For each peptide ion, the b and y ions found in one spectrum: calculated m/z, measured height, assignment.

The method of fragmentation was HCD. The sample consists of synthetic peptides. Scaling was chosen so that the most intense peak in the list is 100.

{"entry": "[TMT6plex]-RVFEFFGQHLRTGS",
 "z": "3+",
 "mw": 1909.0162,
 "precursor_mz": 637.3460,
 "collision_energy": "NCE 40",
 "peakList": [[106.050, 9, "y1"], [193.639, 20, "b1(2+)"], [264.119, 5, "y3"], [316.708, 8, "b3(2+)"], [335.685, 30, "y6(2+)"], [381.229, 100, "b4(2+)"], [386.271, 21, "b1"], [420.220, 27, "y4"], [428.225, 9, "y8(2+)"], [454.763, 36, "b5(2+)"], [501.759, 7, "y9(2+)"], [528.297, 26, "b6(2+)"], [533.304, 63, "y5"], [556.808, 19, "b7(2+)"], [620.837, 61, "b8(2+)"], [670.363, 52, "y6"], [689.367, 11, "b9(2+)"], [745.909, 8, "b10(2+)"], [761.451, 38, "b4"], [798.422, 12, "y7"], [855.443, 61, "y8"], [908.519, 13, "b5"], [1002.512, 20, "y9"], [1112.609, 13, "b7"], [1149.580, 11, "y10"], [1240.668, 9, "b8"]]}

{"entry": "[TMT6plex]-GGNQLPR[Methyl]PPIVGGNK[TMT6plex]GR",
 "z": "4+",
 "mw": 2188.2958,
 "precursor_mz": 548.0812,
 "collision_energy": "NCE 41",
 "peakList": [[175.119, 28, "y1"], [232.140, 4, "y2"], [254.159, 18, "y5(3+)"], [287.192, 7, "b1"], [295.203, 3, "y3(2+)"], [344.213, 13, "b2"], [352.224, 2, "y4(2+)"], [376.235, 5, "y9(3+)"], [380.735, 2, "y5(2+)"], [408.586, 9, "y10(3+)"], [409.246, 5, "y6(2+)"], [458.256, 37, "b3"], [458.780, 13, "y7(2+)"], [483.788, 53, "b7(2+)"], [497.642, 7, "y12(3+)"], [515.322, 9, "y8(2+)"], [532.314, 5, "b8(2+)"], [535.337, 3, "y13(3+)"], [563.848, 45, "y9(2+)"], [578.023, 2, "y14(3+)"], [586.315, 100, "b4"], [612.375, 100, "y10(2+)"], [635.044, 4, "y16(3+)"], [637.383, 20, "b10(2+)"], [653.395, 8, "b15(3+)"], [672.402, 29, "b16(3+)"], [686.917, 5, "b11(2+)"], [699.399, 41, "b5"], [715.427, 7, "b12(2+)"], [743.938, 5, "b13(2+)"], [745.959, 18, "y12(2+)"], [760.463, 3, "y5"], [817.484, 10, "y6"], [966.568, 4, "b7"], [1126.689, 5, "y9"], [1223.742, 5, "y10"]]}

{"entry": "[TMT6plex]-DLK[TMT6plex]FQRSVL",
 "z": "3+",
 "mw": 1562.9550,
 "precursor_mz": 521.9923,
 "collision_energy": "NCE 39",
 "peakList": [[132.102, 19, "y1"], [231.170, 10, "y2"], [345.197, 67, "b1"], [408.273, 100, "b3(2+)"], [458.281, 14, "b2"], [474.303, 10, "y4"], [481.807, 76, "b4(2+)"], [545.837, 57, "b5(2+)"], [553.848, 33, "y7(2+)"], [602.362, 10, "y5"], [610.390, 57, "y8(2+)"], [749.430, 10, "y6"]]}

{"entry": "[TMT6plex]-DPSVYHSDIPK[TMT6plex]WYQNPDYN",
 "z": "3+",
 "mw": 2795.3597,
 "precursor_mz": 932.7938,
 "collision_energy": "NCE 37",
 "peakList": [[133.061, 7, "y1"], [296.124, 14, "y2"], [345.197, 60, "b1"], [411.151, 1, "y3"], [442.250, 2, "b2"], [464.740, 21, "b6(2+)"], [508.204, 16, "y4"], [508.256, 9, "b7(2+)"], [529.282, 16, "b3"], [565.769, 100, "b8(2+)"], [622.311, 12, "b9(2+)"], [628.350, 50, "b4"], [670.838, 1, "b10(2+)"], [791.414, 53, "b5"], [849.467, 11, "b11(2+)"], [942.506, 5, "b12(2+)"], [1015.505, 1, "b7"], [1024.038, 3, "b13(2+)"], [1088.067, 4, "b14(2+)"], [1130.532, 12, "b8"], [1145.089, 4, "b15(2+)"], [1243.616, 4, "b9"]]}

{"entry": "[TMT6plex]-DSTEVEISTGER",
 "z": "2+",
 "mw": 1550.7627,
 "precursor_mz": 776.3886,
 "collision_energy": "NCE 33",
 "peakList": [[175.119, 43, "y1"], [304.162, 2, "y2"], [345.197, 35, "b1"], [361.183, 6, "y3"], [432.229, 13, "b2"], [462.231, 6, "y4"], [533.277, 9, "b3"], [549.263, 9, "y5"], [662.319, 61, "b4"], [761.388, 43, "b5"], [791.389, 14, "y7"], [890.430, 100, "b6"], [1003.515, 30, "b7"], [1019.500, 9, "y9"], [1090.547, 13, "b8"], [1120.548, 12, "y10"], [1207.580, 42, "y11"], [1248.616, 5, "b10"], [1377.658, 17, "b11"]]}

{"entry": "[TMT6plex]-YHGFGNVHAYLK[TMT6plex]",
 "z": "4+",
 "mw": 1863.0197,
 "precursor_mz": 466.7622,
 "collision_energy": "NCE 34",
 "peakList": [[265.650, 38, "b2(2+)"], [294.161, 20, "b3(2+)"], [367.695, 5, "b4(2+)"], [376.276, 66, "y1"], [381.196, 33, "b8(3+)"], [393.234, 29, "b1"], [396.206, 14, "b5(2+)"], [404.875, 10, "b9(3+)"], [430.763, 11, "y5(2+)"], [453.227, 100, "b6(2+)"], [480.297, 8, "y6(2+)"], [489.360, 60, "y2"], [502.761, 50, "b7(2+)"], [530.292, 10, "b2"], [565.830, 13, "y8(2+)"], [571.291, 11, "b8(2+)"], [587.314, 13, "b3"], [606.809, 6, "b9(2+)"], [652.423, 54, "y3"], [667.875, 7, "y10(2+)"], [723.460, 45, "y4"], [860.519, 7, "y5"], [905.447, 14, "b6"], [1004.515, 9, "b7"]]}

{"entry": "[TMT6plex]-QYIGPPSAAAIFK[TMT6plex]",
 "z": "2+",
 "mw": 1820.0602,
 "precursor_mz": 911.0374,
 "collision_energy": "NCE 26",
 "peakList": [[358.229, 48, "b1"], [376.276, 52, "y1"], [521.292, 55, "b2"], [523.344, 39, "y2"], [565.842, 13, "y9(2+)"], [634.376, 100, "b3"], [636.428, 13, "y3"], [691.398, 68, "b4"], [707.465, 13, "y4"], [732.427, 6, "y12(2+)"], [778.502, 13, "y5"], [1033.624, 10, "y8"], [1043.572, 10, "b8"], [1114.609, 6, "b9"], [1130.677, 71, "y9"], [1185.646, 13, "b10"], [1187.699, 94, "y10"], [1298.731, 16, "b11"], [1300.783, 32, "y11"], [1445.799, 13, "b12"], [1463.846, 29, "y12"]]}

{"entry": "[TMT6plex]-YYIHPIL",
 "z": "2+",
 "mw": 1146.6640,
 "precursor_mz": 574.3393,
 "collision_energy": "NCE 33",
 "peakList": [[132.102, 1, "y1"], [245.186, 12, "y2"], [342.239, 58, "y3"], [393.234, 11, "b1"], [403.724, 89, "b4(2+)"], [452.250, 22, "b5(2+)"], [479.298, 2, "y4"], [508.792, 21, "b6(2+)"], [556.297, 36, "b2"], [669.381, 100, "b3"], [806.440, 88, "b4"]]}

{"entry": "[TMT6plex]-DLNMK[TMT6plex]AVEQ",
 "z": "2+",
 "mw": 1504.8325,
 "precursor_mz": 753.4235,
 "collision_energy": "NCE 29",
 "peakList": [[147.076, 7, "y1"], [276.119, 3, "y2"], [345.197, 22, "b1"], [458.281, 8, "b2"], [530.815, 18, "b5(2+)"], [566.333, 35, "b6(2+)"], [572.324, 6, "b3"], [615.868, 69, "b7(2+)"], [680.389, 100, "b8(2+)"], [703.365, 4, "b4"], [803.482, 5, "y5"], [934.523, 4, "y6"], [1048.566, 5, "y7"], [1060.623, 2, "b5"], [1131.660, 1, "b6"], [1161.650, 6, "y8"], [1230.728, 2, "b7"]]}

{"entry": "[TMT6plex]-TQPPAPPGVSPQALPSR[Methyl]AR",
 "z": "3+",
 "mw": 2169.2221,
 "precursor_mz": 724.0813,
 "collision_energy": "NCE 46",
 "peakList": [[175.119, 13, "y1"], [246.156, 4, "y2"], [300.682, 3, "y5(2+)"], [331.218, 36, "b1"], [357.224, 1, "y6(2+)"], [459.276, 100, "b2"], [505.299, 5, "y9(2+)"], [548.815, 2, "y10(2+)"], [556.329, 10, "b3"], [600.358, 5, "y5"], [653.382, 5, "b4"], [675.386, 6, "y13(2+)"], [713.442, 1, "y6"], [723.912, 4, "y14(2+)"], [724.419, 30, "b5"], [784.479, 1, "y7"], [856.484, 1, "y17(2+)"], [918.525, 1, "b7"], [975.546, 2, "b8"], [1009.590, 2, "y9"], [1096.622, 2, "y10"], [1349.765, 1, "y13"]]}